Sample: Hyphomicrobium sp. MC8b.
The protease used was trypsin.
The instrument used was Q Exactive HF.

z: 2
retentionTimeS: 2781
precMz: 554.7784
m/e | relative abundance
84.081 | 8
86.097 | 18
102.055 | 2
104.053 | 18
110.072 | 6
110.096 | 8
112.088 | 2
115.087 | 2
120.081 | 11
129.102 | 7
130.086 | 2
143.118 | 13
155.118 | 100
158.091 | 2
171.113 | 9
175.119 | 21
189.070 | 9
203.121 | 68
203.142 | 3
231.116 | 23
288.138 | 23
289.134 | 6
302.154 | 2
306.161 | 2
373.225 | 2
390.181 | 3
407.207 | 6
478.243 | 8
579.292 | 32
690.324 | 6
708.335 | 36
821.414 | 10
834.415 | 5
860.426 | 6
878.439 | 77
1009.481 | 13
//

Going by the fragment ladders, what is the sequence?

Taking the precursor at m/z 554.7784 with its charge of 2+, we get a neutral mass of 1107.542 Da.

y ladder, starting at 19.018 for water plus a proton, read from the C-terminus:
y1 175.119: +156.101 = R
y2 306.161: +131.042 = M
y3 407.207: +101.046 = T
y4 478.243: +71.036 = A
y5 579.292: +101.049 = T
y6 708.335: +129.043 = E
y7 821.414: +113.079 = L/I
y8 878.439: +57.025 = G
y9 1009.481: +131.042 = M
Subtracting the last y ion from MH+: 99.07 = V

The b series goes from the N-terminus, and its starting value is a proton (1.007):
b2 231.116: +230.109 = a gap, perhaps E + T, or M + V
b3 288.138: +57.022 = G

Record: peptide VMGLETATMR, matched; mass 1107.542 Da, calculated. Telling L from I takes more than these masses.

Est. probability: 99%
Matched peaks:
imm L/I 86.097
imm E 102.055
imm M 104.053
imm R-NH3 112.088
int(GL-CO) 143.118
y1-NH3 158.091
int(GL) 171.113
y1 175.119
int(MG) 189.070
a2 203.121
b2 231.116
b3 288.138
y2-NH3 289.134
int(MGL) 302.154
y2 306.161
y3-NH3 390.181
y3 407.207
y4 478.243
y5 579.292
y6-H2O 690.324
y6 708.335
y7 821.414
y8-H2O 860.426
y8 878.439
y9 1009.481